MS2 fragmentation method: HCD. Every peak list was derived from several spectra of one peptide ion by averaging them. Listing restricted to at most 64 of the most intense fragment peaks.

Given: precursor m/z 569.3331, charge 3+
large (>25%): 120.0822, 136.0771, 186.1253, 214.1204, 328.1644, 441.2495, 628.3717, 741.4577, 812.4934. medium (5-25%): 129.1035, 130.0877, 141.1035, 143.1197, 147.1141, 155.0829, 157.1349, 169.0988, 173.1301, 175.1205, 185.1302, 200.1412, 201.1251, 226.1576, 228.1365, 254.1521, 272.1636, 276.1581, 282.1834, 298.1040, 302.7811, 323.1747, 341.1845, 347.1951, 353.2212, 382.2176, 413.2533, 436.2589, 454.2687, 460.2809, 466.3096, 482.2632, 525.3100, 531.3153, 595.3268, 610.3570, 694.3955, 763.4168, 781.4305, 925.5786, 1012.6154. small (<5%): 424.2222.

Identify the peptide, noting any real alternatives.
[Carbamidomethyl]-GVNLPGVSIALPALAEK
Probability correct: 99%
Also possible: none in contention

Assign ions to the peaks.
129.1035 y_1-H2O, 130.0877 y_1-NH3, 141.1035 int. PA-CO, 147.1141 y_1, 155.0829 int. PG, 157.1349 int. IA-CO, 169.0988 int. PA, 173.1301 int. SI-CO, 185.1302 int. IA, 186.1253 a_2, 200.1412 int. NL-CO, 201.1251 int. SI, 214.1204 b_2, 228.1365 int. NL, 254.1521 int. PGV, 272.1636 int. SIA, 276.1581 y_2, 282.1834 int. ALP, 328.1644 b_3, 341.1845 int. PGVS, 347.1951 y_3, 353.2212 int. ALPA, 382.2176 int. NLPG, 413.2533 a_4, 424.2222 b_4-NH3, 441.2495 b_4, 454.2687 int. PGVSI, 460.2809 y_4, 482.2632 int. PALAE, 525.3100 int. PGVSIA, 531.3153 y_5, 595.3268 b_6, 610.3570 y_6-H2O, 628.3717 y_6, 694.3955 b_7, 741.4577 y_7, 763.4168 b_8-H2O, 781.4305 b_8, 812.4934 y_8, 925.5786 y_9, 1012.6154 y_10

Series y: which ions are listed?
y1, y2, y3, y4, y5, y6, y7, y8, y9 and y10.

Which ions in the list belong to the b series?
b2, b3, b4, b6, b7 and b8.

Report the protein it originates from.
Pyruvate kinase I (pykF, P0AD61), residues 157 to 173.